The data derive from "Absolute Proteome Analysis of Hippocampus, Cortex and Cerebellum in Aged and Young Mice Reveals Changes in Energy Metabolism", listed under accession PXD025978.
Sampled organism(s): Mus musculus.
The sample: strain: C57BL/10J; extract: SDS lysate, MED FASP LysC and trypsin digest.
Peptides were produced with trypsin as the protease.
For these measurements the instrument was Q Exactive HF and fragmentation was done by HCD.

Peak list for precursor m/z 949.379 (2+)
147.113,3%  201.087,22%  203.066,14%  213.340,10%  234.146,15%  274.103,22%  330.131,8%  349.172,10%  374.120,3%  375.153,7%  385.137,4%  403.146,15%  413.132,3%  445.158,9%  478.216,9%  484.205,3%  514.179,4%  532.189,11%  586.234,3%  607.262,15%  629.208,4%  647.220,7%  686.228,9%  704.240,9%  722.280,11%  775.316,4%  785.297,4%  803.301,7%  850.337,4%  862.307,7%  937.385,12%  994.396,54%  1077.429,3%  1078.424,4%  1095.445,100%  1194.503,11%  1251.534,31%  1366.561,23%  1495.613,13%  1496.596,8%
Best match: SDAEEDGVTGSQDEEDSK
ID confidence: very strong, 99%
Mods: none | Chemical formula: C72H112N20O40 | Share of listed intensity explained: 93% | Bond coverage: 16 of 17 | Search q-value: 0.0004 | Source protein: Calnexin (Canx, P35564) | Protein's organism: Mus musculus | Order taken from the database: S1-D2
Identified fragments:
147.113,3% [y1+]  201.087,22% [int(AE)]  203.066,14% [b2+]  213.340,10% [?]  234.146,15% [y2+]  274.103,22% [b3+]  330.131,8% [int(AEE)]  349.172,10% [y3+]  374.120,3% [int(EED)]  375.153,7% [a4+]  385.137,4% [b4-H2O+]  403.146,15% [b4+]  413.132,3% [?]  445.158,9% [int(DAEE)]  478.216,9% [y4+]  484.205,3% [?]  514.179,4% [b5-H2O+]  532.189,11% [b5+]  586.234,3% [?]  607.262,15% [y5+]  629.208,4% [b6-H2O+]  647.220,7% [b6+]  686.228,9% [b7-H2O+]  704.240,9% [b7+]  722.280,11% [y6+]  775.316,4% [a8+]  785.297,4% [b8-H2O+]  803.301,7% [b8+]  850.337,4% [y7+]  862.307,7% [?]  937.385,12% [y8+]  994.396,54% [y9+]  1077.429,3% [y10-H2O+]  1078.424,4% [y10-NH3+]  1095.445,100% [y10+]  1194.503,11% [y11+]  1251.534,31% [y12+]  1366.561,23% [y13+]  1495.613,13% [y14+]  1496.596,8% [?]